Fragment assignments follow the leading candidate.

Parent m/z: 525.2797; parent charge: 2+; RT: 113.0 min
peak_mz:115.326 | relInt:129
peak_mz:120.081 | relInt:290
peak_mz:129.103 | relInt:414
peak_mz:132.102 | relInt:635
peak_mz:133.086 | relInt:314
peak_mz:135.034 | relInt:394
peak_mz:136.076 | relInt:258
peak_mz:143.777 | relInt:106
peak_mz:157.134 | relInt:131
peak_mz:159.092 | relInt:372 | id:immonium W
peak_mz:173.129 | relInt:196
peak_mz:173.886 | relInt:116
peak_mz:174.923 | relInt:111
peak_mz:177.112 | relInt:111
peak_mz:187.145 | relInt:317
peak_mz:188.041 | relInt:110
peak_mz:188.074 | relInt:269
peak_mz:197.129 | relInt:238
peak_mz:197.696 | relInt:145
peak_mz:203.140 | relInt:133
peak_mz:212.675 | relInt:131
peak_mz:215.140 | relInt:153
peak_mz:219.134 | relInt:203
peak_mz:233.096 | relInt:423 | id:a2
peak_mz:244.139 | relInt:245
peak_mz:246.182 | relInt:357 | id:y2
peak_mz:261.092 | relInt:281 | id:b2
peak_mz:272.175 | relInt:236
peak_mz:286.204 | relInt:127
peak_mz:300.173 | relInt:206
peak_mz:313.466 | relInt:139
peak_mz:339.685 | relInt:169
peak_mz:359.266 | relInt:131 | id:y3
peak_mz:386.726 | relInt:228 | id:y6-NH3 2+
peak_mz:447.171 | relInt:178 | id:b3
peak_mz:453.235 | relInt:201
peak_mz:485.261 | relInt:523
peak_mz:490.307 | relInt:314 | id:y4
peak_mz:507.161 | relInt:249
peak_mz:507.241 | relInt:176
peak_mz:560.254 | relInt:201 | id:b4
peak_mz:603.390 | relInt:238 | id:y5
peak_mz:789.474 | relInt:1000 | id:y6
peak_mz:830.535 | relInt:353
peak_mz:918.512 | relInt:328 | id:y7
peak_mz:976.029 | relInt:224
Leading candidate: MEWIMIKV
Certainty: very high
Runners-up: nothing close
Modifications: none
Elemental formula: C49H80N10O11S2
Calculated mass: 1048.5449 Da
Precursor mass error: -0.1 ppm
Cleavages seen: 6 of 7
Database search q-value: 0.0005
Protein match: Ubiquinol-cytochrome c reductase complex assembly factor 5 (UQCC5, Q8WVI0)
Location: 36-43
Residues the ladder does not order: K7-V8

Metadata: Organism: Homo sapiens. Conditions of this sample: material: primary tumor tissue (large intestine); clinical group: mucinous adenocarcinoma; extract: HLA class I peptides (W6/32 immunoprecipitation). No digest: the peptides were measured without adding a protease. Instrument used: Orbitrap Ascend.